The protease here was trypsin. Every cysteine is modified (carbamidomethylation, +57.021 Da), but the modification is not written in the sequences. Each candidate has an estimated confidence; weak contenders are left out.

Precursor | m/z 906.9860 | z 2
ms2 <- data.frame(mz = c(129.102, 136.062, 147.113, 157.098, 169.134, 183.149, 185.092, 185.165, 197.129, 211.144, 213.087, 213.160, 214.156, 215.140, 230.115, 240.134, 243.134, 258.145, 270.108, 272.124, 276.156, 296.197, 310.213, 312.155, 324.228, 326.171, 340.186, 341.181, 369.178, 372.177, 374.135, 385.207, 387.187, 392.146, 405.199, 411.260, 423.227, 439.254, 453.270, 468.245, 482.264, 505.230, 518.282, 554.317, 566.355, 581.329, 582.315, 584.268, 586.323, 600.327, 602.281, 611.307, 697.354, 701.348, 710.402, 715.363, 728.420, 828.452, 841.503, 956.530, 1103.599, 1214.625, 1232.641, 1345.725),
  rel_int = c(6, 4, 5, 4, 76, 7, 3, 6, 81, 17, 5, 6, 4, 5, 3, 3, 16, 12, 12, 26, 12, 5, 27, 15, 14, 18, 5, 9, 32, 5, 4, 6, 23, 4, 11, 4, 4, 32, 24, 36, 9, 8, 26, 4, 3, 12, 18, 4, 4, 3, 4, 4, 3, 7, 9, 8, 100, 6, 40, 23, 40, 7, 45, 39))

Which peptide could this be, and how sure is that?
VGDPVIEFDLPLLEEK (near certain, 99%)

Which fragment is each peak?
a2	129.102
y1	147.113
b2	157.098
int PV-CO	169.134
int LP-CO	183.149
int DP-CO	185.092
int VI-CO	185.165
int PV	197.129
int LP	211.144
int DP	213.087
int VI	213.160
int IE-CO	215.140
int IE	243.134
y2-H2O	258.145
int GDP	270.108
b3	272.124
y2	276.156
int PVI	310.213
int DPV	312.155
int LPL	324.228
int DLP	326.171
a4	341.181
b4	369.178
int LEE	372.177
int EFD-H2O	374.135
y3-H2O	387.187
int EFD	392.146
y3	405.199
int PVIE	439.254
int PLLE	453.270
b5	468.245
int IEFD	505.230
y4	518.282
b6	581.329
int PLLEE	582.315
int PVIEF	586.323
int PVIEFD	701.348
y6-H2O	710.402
y6	728.420
y7	841.503
y8	956.530
y9	1103.599
y10-H2O	1214.625
y10	1232.641
y11	1345.725